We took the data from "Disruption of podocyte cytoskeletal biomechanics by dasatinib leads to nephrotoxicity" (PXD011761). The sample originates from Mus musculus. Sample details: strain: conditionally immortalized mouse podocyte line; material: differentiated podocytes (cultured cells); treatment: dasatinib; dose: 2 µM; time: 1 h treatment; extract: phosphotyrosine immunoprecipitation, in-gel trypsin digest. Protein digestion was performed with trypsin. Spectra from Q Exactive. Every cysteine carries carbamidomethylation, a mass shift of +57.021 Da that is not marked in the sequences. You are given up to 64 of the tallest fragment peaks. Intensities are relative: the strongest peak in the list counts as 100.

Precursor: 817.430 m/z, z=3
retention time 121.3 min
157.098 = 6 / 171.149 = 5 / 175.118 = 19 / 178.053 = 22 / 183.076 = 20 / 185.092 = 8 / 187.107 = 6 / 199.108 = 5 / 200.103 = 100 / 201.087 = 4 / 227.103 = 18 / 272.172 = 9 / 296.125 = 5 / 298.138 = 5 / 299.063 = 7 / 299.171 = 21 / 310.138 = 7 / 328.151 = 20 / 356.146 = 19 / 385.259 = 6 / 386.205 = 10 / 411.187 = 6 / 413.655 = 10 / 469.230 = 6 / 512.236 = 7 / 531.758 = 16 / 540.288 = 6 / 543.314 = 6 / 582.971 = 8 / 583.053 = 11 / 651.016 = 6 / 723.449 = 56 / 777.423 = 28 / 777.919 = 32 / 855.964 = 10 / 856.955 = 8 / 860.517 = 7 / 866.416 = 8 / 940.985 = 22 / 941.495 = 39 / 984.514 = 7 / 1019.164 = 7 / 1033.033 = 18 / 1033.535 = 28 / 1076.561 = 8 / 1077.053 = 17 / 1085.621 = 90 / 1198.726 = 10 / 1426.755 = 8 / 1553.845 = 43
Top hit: AQVSPSPETPEEIPQHPQLLPR
ID confidence: secure, 99%
Other contenders: none found
Chemical formula: C108H172N30O35 | Monoisotopic mass: 2449.2601 Da | Intensity explained: 83% | Bonds covered: 13 of 21 | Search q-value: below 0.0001 | Taxon: Mus musculus | Neutral mass: 2449.268 Da | Order not shown by the fragments: A1-Q2, P7-T9, P10-E12, P14-Q15, P17-L19
Ions assigned:
175.118	y1
272.172	y2
385.259	y3
723.449	y6
860.517	y7
1085.621	y9
543.314	y9^2
1198.726	y10
1553.845	y13
777.423	y13^2
940.985	y16^2
984.514	y17^2
1033.033	y18^2
1076.561	y19^2
200.103	b2
299.171	b3
386.205	b4
183.076	b2-17
157.098	internal SP-28
185.092	internal SP
187.107	internal VS
199.108	internal TP
227.103	internal PE
310.138	internal PET-18
328.151	internal PET
356.146	internal PEE
411.187	internal PSPE
469.230	internal PEEI
512.236	internal PSPET
777.919	y13^2 M+1
941.495	y16^2 M+1
1033.535	y18^2 M+1
1077.053	y19^2 M+1